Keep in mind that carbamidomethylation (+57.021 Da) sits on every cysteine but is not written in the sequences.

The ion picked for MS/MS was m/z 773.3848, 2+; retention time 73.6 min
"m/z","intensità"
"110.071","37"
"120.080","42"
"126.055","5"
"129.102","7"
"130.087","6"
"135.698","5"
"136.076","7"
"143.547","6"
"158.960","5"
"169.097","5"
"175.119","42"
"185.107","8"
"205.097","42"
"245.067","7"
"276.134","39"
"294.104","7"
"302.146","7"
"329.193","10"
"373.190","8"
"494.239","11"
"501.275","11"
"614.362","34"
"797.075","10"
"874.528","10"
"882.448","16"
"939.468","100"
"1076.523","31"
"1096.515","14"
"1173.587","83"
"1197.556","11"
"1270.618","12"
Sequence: FGAPPHGGFAIGFDR
Estimated confidence: high
Elemental formula: C73H100N20O18 | Intensity explained: 73% | Cleavages seen: 8 of 14 | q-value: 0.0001 | Taxon: Helicobacter pylori | Stretches of unproven order: F1-G2, G8-I11, G12-D14
Explained peaks:
110.07,imm. H
120.08,imm. F
169.10,internal AP
175.12,y1
205.10,b2
276.13,b3
373.19,b4
494.24,y4
882.45,y8
939.47,y9
1076.52,y10
1173.59,y11
1270.62,y12

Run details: Recorded for this sample: organism: Helicobacter pylori. Proteolysis: trypsin.